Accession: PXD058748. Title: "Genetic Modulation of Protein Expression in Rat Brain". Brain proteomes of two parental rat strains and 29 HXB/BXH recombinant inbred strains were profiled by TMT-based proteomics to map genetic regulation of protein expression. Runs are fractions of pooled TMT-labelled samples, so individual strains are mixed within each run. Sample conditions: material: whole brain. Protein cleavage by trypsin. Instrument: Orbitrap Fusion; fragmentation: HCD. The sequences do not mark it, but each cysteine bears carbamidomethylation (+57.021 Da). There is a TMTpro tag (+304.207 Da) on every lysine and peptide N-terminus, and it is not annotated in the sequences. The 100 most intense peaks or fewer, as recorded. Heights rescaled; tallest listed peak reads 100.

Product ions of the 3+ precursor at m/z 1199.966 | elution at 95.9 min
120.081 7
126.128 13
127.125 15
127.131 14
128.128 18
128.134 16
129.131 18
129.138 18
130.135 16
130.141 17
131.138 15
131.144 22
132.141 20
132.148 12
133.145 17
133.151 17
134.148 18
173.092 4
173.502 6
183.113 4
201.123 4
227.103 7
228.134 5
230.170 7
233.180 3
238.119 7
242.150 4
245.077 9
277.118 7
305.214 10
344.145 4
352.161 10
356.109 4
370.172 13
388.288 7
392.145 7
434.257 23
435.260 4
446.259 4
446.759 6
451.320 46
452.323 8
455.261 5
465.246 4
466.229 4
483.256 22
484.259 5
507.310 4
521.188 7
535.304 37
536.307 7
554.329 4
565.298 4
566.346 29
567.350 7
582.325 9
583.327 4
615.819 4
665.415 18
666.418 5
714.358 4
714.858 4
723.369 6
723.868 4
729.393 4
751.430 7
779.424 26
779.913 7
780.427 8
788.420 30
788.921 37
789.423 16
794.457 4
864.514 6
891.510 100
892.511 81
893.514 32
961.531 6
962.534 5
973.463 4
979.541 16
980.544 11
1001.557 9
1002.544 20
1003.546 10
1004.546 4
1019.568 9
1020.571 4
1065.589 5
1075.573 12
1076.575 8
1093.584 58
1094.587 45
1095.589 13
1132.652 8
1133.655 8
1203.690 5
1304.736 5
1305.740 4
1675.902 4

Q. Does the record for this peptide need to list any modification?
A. No modification to report.

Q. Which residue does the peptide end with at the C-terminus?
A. Lysine, symbol K.

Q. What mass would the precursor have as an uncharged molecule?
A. 3596.876 Da, the result of (m/z minus 1.00728) times 3.

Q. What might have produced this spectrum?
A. ETPFLSNPGTNLVFEDEVTALQPEVDK
ID confidence: almost certain, 99%

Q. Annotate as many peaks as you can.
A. 120.081 Imm-F, 126.128 reporter ion, 127.125 reporter ion, 127.131 reporter ion, 128.128 reporter ion, 128.134 reporter ion, 129.131 reporter ion, 129.138 reporter ion, 130.135 reporter ion, 130.141 reporter ion, 131.138 reporter ion, 131.144 reporter ion, 132.141 reporter ion, 132.148 reporter ion, 133.145 reporter ion, 133.151 reporter ion, 134.148 reporter ion, 173.092 int TA, 183.113 int LS-H2O, 201.123 int LS, 227.103 int PE, 228.134 int NL, 242.150 int LQ, 245.077 int ED, 277.118 int FE, 305.214 tag ion, 344.145 int DEV, 370.172 int NPGT, 392.145 int FED, 434.257 b1, 435.260 b1+i, 446.259 y5^2, 451.320 y1, 452.323 y1+i, 483.256 int PGTNL, 484.259 int PGTNL+i, 507.310 a2, 521.188 int FEDE, 535.304 b2, 536.307 b2+i, 566.346 y2, 567.350 y2+i, 582.325 int PGTNLV, 583.327 int PGTNLV+i, 665.415 y3, 666.418 y3+i, 751.430 a4, 779.424 b4, 780.427 b4+i, 794.457 y4, 891.510 y5, 892.511 y5+i, 893.514 y5+2i, 961.531 b6-H2O, 962.534 b6-H2O+i, 979.541 b6, 980.544 b6+i, 1001.557 y6-H2O, 1002.544 y6-NH3, 1003.546 y6-NH3+i, 1004.546 y6-NH3+2i, 1019.568 y6, 1020.571 y6+i, 1065.589 a7, 1075.573 b7-H2O, 1076.575 b7-H2O+i, 1093.584 b7, 1094.587 b7+i, 1095.589 b7+2i, 1132.652 y7, 1133.655 y7+i, 1203.690 y8, 1304.736 y9, 1305.740 y9+i

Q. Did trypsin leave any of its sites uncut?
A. There are none.

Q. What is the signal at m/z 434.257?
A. What appears at m/z 434.257 is b1, namely the first residue (E), charge 1+.